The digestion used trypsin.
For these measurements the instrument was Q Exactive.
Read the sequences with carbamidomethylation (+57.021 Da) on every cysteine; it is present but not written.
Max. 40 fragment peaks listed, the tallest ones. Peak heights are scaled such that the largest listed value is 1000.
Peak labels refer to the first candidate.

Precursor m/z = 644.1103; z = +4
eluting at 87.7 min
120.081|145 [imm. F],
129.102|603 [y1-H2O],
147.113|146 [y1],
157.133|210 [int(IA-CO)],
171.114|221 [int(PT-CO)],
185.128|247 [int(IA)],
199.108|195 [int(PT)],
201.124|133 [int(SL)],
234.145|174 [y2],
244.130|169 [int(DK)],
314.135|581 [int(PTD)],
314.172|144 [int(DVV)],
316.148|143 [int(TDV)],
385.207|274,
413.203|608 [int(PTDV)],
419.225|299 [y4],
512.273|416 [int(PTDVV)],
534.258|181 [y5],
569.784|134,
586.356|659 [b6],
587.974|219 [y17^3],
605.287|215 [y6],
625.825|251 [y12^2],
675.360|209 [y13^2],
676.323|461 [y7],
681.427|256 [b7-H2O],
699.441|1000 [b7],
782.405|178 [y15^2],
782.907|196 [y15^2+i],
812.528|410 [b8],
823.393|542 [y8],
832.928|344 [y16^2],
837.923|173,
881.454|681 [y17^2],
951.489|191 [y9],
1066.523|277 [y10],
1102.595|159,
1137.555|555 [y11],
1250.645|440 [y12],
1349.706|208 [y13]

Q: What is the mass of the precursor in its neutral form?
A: 2572.412 Da, found by subtracting 1.00728 from the m/z and multiplying the difference by 4.

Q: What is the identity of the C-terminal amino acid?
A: Lysine, written K.

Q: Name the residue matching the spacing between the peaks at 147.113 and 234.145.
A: The separation is 87.032, consistent with serine (S) at residue mass 87.032.

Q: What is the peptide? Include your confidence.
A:
1. TKGVSLLLPTDVVIADKFAADANSK | 99%

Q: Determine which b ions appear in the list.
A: b6, b7 and b8.

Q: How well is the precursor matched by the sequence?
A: We calculate m/z 644.1101, so the error is +0.3 ppm.

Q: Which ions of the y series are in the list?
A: y1, y2, y4, y5, y6, y7, y8, y9, y10, y11, y12, y13, y15, y16 and y17.

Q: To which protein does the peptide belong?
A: Phosphoglycerate kinase (A0A3Q7HGJ9), residues 742 to 766.